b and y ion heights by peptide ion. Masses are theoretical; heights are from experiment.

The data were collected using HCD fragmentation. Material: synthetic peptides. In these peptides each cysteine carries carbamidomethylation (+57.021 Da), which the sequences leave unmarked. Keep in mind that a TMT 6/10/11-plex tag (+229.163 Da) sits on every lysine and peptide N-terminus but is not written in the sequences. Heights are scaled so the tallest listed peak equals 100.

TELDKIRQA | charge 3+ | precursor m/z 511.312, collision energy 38
218.114 / 5 (y(2))
331.218 / 9 (b(1))
374.215 / 7 (y(3))
422.782 / 100 (y(5) 2+)
460.260 / 33 (b(2))
480.295 / 6 (y(6) 2+)
487.299 / 23 (y(4))
523.318 / 96 (b(5) 2+)
536.837 / 21 (y(7) 2+)
573.345 / 11 (b(3))
579.860 / 45 (b(6) 2+)
601.359 / 12 (y(8) 2+)
657.911 / 4 (b(7) 2+)
959.584 / 2 (y(6))

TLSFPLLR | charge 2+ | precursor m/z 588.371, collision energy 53
175.119 / 94 (y(1))
288.203 / 11 (y(2))
331.218 / 54 (b(1))
401.287 / 3 (y(3))
444.302 / 47 (b(2))
498.340 / 13 (y(4))
531.334 / 100 (b(3))
645.408 / 3 (y(5))
678.402 / 27 (b(4))
732.440 / 3 (y(6))
845.524 / 2 (y(7))

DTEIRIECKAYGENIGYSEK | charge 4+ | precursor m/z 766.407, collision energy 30
345.197 / 20 (b(1))
376.276 / 52 (y(1))
422.740 / 12 (b(5) 2+)
505.318 / 28 (y(2))
543.803 / 12 (b(7) 2+)
575.287 / 48 (b(3))
592.350 / 76 (y(3))
613.334 / 8 (b(11) 3+)
632.341 / 8 (b(12) 3+)
675.356 / 36 (b(13) 3+)
713.370 / 100 (b(14) 3+)
751.065 / 48 (b(15) 3+)
755.414 / 40 (y(4))
770.072 / 60 (b(16) 3+)
812.435 / 88 (y(5))
824.426 / 24 (b(17) 3+)
830.114 / 36 (y(17) 3+)
853.437 / 4 (b(18) 3+)
896.451 / 4 (b(19) 3+)
906.811 / 4 (y(19) 3+)
925.519 / 8 (y(6))
989.011 / 4 (y(13) 2+)
1012.530 / 8 (b(13) 2+)
1039.562 / 8 (y(7))
1069.551 / 20 (b(14) 2+)
1154.604 / 4 (b(16) 2+)

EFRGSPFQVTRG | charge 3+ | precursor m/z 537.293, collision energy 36
232.140 / 6 (y(2))
331.695 / 24 (b(3) 2+)
333.188 / 16 (y(3))
354.195 / 1 (y(6) 2+)
359.213 / 32 (b(1))
360.206 / 12 (b(4) 2+)
402.722 / 18 (y(7) 2+)
403.722 / 28 (b(5) 2+)
432.257 / 35 (y(4))
446.238 / 1 (y(8) 2+)
452.248 / 4 (b(6) 2+)
506.281 / 16 (b(2))
525.782 / 60 (b(7) 2+)
552.799 / 3 (y(10) 2+)
560.315 / 67 (y(5))
589.811 / 100 (b(8) 2+)
626.333 / 64 (y(11) 2+)
639.346 / 25 (b(9) 2+)
689.869 / 15 (b(10) 2+)
707.383 / 41 (y(6))
804.436 / 48 (y(7))
806.436 / 3 (b(5))
891.468 / 8 (y(8))
948.490 / 24 (y(9))
1050.557 / 3 (b(7))
1178.616 / 3 (b(8))

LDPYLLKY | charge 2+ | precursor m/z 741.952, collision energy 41
343.254 / 25 (b(1))
458.281 / 100 (b(2))
539.339 / 25 (y(2))
555.334 / 5 (b(3))
651.415 / 3 (b(7) 2+)
652.423 / 20 (y(3))
718.397 / 18 (b(4))
765.507 / 12 (y(4))
831.481 / 18 (b(5))
928.570 / 5 (y(5))
944.565 / 9 (b(6))
1025.623 / 37 (y(6))
1140.650 / 5 (y(7))

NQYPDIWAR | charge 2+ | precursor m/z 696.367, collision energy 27
175.119 / 27 (y(1))
246.156 / 2 (y(2))
344.213 / 13 (b(1))
432.235 / 4 (y(3))
472.272 / 17 (b(2))
545.319 / 100 (y(4))
635.335 / 25 (b(3))
660.346 / 2 (y(5))
757.399 / 14 (y(6))
847.415 / 75 (b(5))
920.462 / 7 (y(7))
960.499 / 15 (b(6))
1048.521 / 5 (y(8))
1146.578 / 5 (b(7))
1217.615 / 6 (b(8))

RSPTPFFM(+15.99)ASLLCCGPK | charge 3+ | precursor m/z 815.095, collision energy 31
336.206 / 6 (b(4) 2+)
376.276 / 20 (y(1))
386.271 / 5 (b(1))
425.709 / 15 (y(5) 2+)
473.328 / 32 (y(2))
530.350 / 57 (y(3))
531.800 / 14 (b(7) 2+)
605.318 / 18 (b(8) 2+)
640.837 / 14 (b(9) 2+)
684.353 / 50 (b(10) 2+)
690.381 / 60 (y(4))
740.895 / 55 (b(11) 2+)
797.437 / 50 (b(12) 2+)
850.411 / 100 (y(5))
877.452 / 21 (b(13) 2+)
915.525 / 8 (b(6))
957.467 / 14 (b(14) 2+)
963.495 / 64 (y(6))
985.991 / 7 (y(15) 2+)
1062.593 / 9 (b(7))
1076.579 / 20 (y(7))
1163.611 / 18 (y(8))
1234.649 / 13 (y(9))
1593.866 / 7 (b(12))

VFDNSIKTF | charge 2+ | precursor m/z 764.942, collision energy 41
329.239 / 69 (b(1))
476.307 / 23 (b(2))
591.334 / 100 (b(3))
624.392 / 56 (y(3))
631.879 / 14 (b(7) 2+)
682.403 / 5 (b(8) 2+)
705.377 / 42 (b(4))
737.476 / 16 (y(4))
792.409 / 65 (b(5))
824.508 / 16 (y(5))
905.493 / 29 (b(6))
938.551 / 29 (y(6))
1053.578 / 13 (y(7))
1200.646 / 19 (y(8))

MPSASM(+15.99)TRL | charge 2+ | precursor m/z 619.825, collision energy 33
288.203 / 5 (y(2))
361.211 / 100 (b(1))
554.278 / 10 (b(8) 2+)
616.333 / 10 (b(4))
703.365 / 10 (b(5))
878.440 / 48 (y(8))

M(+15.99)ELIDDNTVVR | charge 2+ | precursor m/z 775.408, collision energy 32
175.119 / 54 (y(1))
274.187 / 6 (y(2))
373.256 / 5 (y(3))
377.206 / 11 (b(1))
474.303 / 4 (y(4))
506.248 / 13 (b(2))
588.346 / 100 (y(5))
619.332 / 9 (b(3))
703.373 / 73 (y(6))
732.416 / 10 (b(4))
818.400 / 18 (y(7))
847.443 / 17 (b(5))
931.484 / 18 (y(8))
962.470 / 17 (b(6))
1044.568 / 25 (y(9))
1076.513 / 5 (b(7))
1173.611 / 25 (y(10))
1177.561 / 6 (b(8))
1276.629 / 5 (b(9))
1375.698 / 4 (b(10))

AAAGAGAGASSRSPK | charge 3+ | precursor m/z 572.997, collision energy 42
237.168 / 10 (y(2) 2+)
301.207 / 64 (b(1))
372.244 / 40 (b(2))
376.276 / 49 (y(1))
402.250 / 9 (y(5) 2+)
443.282 / 32 (b(3))
473.328 / 100 (y(2))
500.303 / 28 (b(4))
560.361 / 58 (y(3))
571.340 / 26 (b(5))
573.825 / 11 (y(10) 2+)
579.315 / 38 (b(12) 2+)
609.344 / 20 (y(11) 2+)
628.362 / 65 (b(6))
637.854 / 27 (y(12) 2+)
673.373 / 49 (y(13) 2+)
708.891 / 67 (y(14) 2+)
756.420 / 37 (b(8))
827.457 / 25 (b(9))
1018.584 / 13 (y(8))
1146.643 / 12 (y(10))

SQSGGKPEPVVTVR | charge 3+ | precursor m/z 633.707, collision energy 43
175.119 / 100 (y(1))
274.187 / 14 (y(2))
317.202 / 36 (b(1))
375.235 / 14 (y(3))
445.261 / 23 (b(2))
474.303 / 13 (y(4))
502.300 / 82 (b(6) 2+)
532.293 / 13 (b(3))
550.827 / 5 (b(7) 2+)
573.372 / 4 (y(5))
589.314 / 8 (b(4))
615.348 / 96 (b(8) 2+)
627.393 / 5 (y(9) 2+)
646.336 / 15 (b(5))
655.903 / 4 (y(10) 2+)
663.875 / 20 (b(9) 2+)
670.425 / 79 (y(6))
684.414 / 7 (y(11) 2+)
713.409 / 48 (b(10) 2+)
727.930 / 10 (y(12) 2+)
762.943 / 15 (b(11) 2+)
791.959 / 10 (y(13) 2+)
799.467 / 6 (y(7))
813.467 / 4 (b(12) 2+)
896.520 / 53 (y(8))
1003.594 / 3 (b(6))
1425.810 / 4 (b(10))
1454.853 / 2 (y(12))

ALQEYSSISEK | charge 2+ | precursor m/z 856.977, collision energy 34
301.207 / 100 (b(1))
376.276 / 83 (y(1))
414.291 / 85 (b(2))
505.318 / 28 (y(2))
542.350 / 69 (b(3))
592.350 / 84 (y(3))
671.393 / 80 (b(4))
705.434 / 23 (y(4))
792.466 / 36 (y(5))
834.456 / 50 (b(5))
879.498 / 62 (y(6))
921.488 / 32 (b(6))
1008.520 / 31 (b(7))
1042.562 / 56 (y(7))
1121.604 / 25 (b(8))
1171.604 / 39 (y(8))
1208.636 / 15 (b(9))
1299.663 / 32 (y(9))
1337.679 / 17 (b(10))
1412.747 / 26 (y(10))

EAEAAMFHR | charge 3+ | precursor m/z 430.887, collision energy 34
156.593 / 4 (y(2) 2+)
175.119 / 39 (y(1))
230.127 / 10 (y(3) 2+)
295.647 / 12 (y(4) 2+)
312.178 / 31 (y(2))
331.166 / 5 (y(5) 2+)
359.213 / 19 (b(1))
366.684 / 2 (y(6) 2+)
430.250 / 64 (b(2))
459.246 / 90 (y(3))
559.292 / 100 (b(3))
590.287 / 65 (y(4))
630.330 / 85 (b(4))
661.324 / 28 (y(5))
701.367 / 51 (b(5))
732.361 / 9 (y(6))
832.407 / 7 (b(6))
979.476 / 1 (b(7))